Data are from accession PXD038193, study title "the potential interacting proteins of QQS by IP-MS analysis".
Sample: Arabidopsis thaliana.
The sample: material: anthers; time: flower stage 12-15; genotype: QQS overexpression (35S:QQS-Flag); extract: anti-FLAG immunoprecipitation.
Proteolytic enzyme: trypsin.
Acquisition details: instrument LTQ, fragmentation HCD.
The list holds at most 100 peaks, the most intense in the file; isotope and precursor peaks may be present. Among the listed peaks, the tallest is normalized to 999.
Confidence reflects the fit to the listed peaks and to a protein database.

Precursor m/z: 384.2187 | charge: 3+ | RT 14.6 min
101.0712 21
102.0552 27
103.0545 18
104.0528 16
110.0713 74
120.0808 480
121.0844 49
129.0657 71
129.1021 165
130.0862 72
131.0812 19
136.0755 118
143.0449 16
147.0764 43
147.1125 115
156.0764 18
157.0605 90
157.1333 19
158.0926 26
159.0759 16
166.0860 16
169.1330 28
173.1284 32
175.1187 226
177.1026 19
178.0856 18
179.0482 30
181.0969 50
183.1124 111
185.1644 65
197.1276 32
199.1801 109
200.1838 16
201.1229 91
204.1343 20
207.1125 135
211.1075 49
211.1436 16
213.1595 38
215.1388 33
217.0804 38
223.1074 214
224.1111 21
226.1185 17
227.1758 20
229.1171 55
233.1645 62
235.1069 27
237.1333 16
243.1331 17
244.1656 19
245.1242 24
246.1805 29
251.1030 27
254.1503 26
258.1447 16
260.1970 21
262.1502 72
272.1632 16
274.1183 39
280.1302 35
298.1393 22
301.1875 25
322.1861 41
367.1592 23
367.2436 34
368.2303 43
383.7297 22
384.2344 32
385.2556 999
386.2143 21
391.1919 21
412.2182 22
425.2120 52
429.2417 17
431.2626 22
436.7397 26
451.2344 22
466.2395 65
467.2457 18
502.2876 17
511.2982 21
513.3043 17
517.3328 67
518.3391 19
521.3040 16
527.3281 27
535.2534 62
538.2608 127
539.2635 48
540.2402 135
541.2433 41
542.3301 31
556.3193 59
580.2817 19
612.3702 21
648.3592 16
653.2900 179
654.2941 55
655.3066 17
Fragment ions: [(101.0712, "imm. Q"), (102.0552, "imm. E"), (110.0713, "imm. H"), (120.0808, "imm. F"), (121.0844, "imm. F+i"), (129.1021, "y1-18"), (130.0862, "y1-17"), (147.1125, "y1"), (233.1645, "a2"), (258.1447, "y2-17"), (436.7397, "y7-18(2+)"), (502.2876, "y8(2+)"), (511.2982, "y4"), (648.3592, "y5")]
Ranking:
* FLELHHVQK [95%]
Elemental formula: C54H83N15O13
Precursor mass error: +4.2 ppm
Explained intensity: 20%
Backbone bonds with an ion: 4 of 8
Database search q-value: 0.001
Precursor neutral mass: 1149.634 Da
Residues the ladder does not order: L2-L4, H6-Q8